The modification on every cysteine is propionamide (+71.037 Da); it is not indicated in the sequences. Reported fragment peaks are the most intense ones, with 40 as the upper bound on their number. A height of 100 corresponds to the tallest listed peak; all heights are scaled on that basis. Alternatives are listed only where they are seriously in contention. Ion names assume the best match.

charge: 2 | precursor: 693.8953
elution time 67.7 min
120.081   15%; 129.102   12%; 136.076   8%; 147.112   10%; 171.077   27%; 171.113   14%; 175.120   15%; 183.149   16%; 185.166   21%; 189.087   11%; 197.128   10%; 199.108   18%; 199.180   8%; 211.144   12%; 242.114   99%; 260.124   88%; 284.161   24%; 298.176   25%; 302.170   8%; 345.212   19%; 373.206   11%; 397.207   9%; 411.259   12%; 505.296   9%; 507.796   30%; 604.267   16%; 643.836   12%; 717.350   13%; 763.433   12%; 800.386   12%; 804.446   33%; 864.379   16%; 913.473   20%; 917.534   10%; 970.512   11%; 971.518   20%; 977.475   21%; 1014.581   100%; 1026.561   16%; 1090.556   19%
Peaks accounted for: y1-H2O (129.102), y1 (147.112), b2-H2O (171.077), int. IG (171.113), int. LP-CO (183.149), b2 (189.087), int. LP (211.144), b3-H2O (242.114), b3 (260.124), a4 (345.212), b4 (373.206), int. PIGE (397.207), y5 (505.296), y10 2+ (507.796), y8 (804.446), y9 (917.534), y10 (1014.581)
Proposed peptide: TSALPIGEIATVSK
Match probability: 99%
Also possible: none close
Mods: none
Elemental formula: C61H107N15O21
Theoretical neutral mass: 1385.7766 Da
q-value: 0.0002
Neutral mass: 1385.776 Da
Order taken from the database: T1-S2, G7-I9, A10-S13

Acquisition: Origin (species): Bos taurus. Sample details: strain: German Holstein; material: kidney cortex and medulla; medium: total mixed ration, 15% crude protein. Protease: trypsin. Which instrument? Q Exactive HF.